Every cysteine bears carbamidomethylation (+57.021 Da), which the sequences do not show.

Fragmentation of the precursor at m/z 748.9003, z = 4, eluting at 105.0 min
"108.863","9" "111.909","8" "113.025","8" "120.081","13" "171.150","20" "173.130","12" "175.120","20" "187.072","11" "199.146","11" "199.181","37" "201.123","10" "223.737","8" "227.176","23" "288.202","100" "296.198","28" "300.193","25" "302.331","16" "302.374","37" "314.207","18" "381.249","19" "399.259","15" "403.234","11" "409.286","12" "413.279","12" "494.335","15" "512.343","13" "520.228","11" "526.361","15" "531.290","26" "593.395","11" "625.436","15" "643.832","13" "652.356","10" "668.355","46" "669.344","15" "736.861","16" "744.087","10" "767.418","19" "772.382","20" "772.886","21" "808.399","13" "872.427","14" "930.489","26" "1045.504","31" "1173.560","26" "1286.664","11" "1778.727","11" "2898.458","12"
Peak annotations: y1 +R = 175.120 | y2 +L = 288.202 | y3 +D = 403.234 | y4 +Q = 531.290 | y5 +H = 668.355 | y6 +V = 767.418 | y7 +Y = 930.489 | y8 +D = 1045.504 | y9 +Q = 1173.560 | y10 +L = 1286.664 | y10++ = 643.832 | y12++ +GE = 736.861 | y13++ +A = 772.382 | y15++ +EA = 872.427 | b2 +LL = 227.176 | b3 +S = 314.207 | b5 +IV = 526.361 | b6 +V = 625.436 | b3-H2O = 296.198 | b4-H2O = 409.286 | a2 = 199.181 | internal-VV-CO = 171.150 | internal-LS-CO = 173.130 | internal-GE = 187.072 | internal-VV = 199.146 | internal-LS = 201.123 | internal-SIV = 300.193 | internal-SIVV = 399.259 | internal-LSIV = 413.279 | y13++ iso1 = 772.886
Rank 1: LLSIVVVGGGPTGVEAAGELQDYVHQDLR
Match probability: 0.99
Runners-up: none
Modifications: none
Calculated mass: 2991.5665 Da
Precursor mass error: +1.9 ppm
Share of listed intensity explained: 74%
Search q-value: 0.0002
Species: Saccharomyces cerevisiae
Precursor neutral mass: 2991.572 Da
Order not fixed by the main ion series: I4-V5, V7-V14, E15-A16, G18-E19

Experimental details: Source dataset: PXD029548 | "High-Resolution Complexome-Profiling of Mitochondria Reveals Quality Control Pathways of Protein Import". Derived from Saccharomyces cerevisiae. Experimental condition: material: isolated mitochondria; extract: digitonin-solubilised protein complexes, blue native gel slice; fraction: gel slice 113. The protein sample was treated with trypsin for digestion. For these measurements the instrument was Orbitrap Exploris 480.